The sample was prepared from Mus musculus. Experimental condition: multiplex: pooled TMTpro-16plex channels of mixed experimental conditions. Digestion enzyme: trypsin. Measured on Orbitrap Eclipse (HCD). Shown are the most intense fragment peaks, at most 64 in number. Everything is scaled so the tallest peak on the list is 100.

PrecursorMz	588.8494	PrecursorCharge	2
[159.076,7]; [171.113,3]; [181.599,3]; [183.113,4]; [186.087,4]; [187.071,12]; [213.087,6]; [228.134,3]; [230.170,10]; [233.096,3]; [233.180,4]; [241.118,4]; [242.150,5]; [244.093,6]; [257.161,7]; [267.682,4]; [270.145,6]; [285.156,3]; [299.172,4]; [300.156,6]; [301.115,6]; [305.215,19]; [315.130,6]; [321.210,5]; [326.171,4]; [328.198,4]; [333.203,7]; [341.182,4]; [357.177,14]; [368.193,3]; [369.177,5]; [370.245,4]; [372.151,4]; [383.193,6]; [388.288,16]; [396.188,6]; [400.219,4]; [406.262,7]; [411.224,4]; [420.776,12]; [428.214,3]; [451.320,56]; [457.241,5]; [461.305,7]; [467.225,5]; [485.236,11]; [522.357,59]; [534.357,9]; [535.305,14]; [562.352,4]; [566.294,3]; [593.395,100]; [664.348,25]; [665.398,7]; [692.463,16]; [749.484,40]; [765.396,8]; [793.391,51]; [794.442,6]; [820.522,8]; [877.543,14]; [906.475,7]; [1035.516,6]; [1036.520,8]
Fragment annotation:
* 451.320 = y1 +K(+304.21)
* 522.357 = y2 +A
* 593.395 = y3 +A
* 692.463 = y4 +V
* 749.484 = y5 +G
* 820.522 = y6 +A
* 877.543 = y7 +G
* 187.071 = b2 +DA
* 300.156 = b3 +L
* 357.177 = b4 +G
* 428.214 = b5 +A
* 485.236 = b6 +G
* 467.225 = b6-H2O
* 566.294 = b7-H2O
* 159.076 = a2
* 400.219 = a5
* 457.241 = a6
* 171.113 = internal LG
* 186.087 = internal GAG
* 228.134 = internal AGV
* 242.150 = internal ALG
* 285.156 = internal GAGV
* 299.172 = internal LGAG
* 305.215 = tag ion
Best candidate: DALGAGVAAK(+304.21)
Reliability: 99%
Molecular formula: C45[13C]7H90N12[15N]2O16
Precursor mass error: +0.7 ppm
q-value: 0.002
Organism: Mus musculus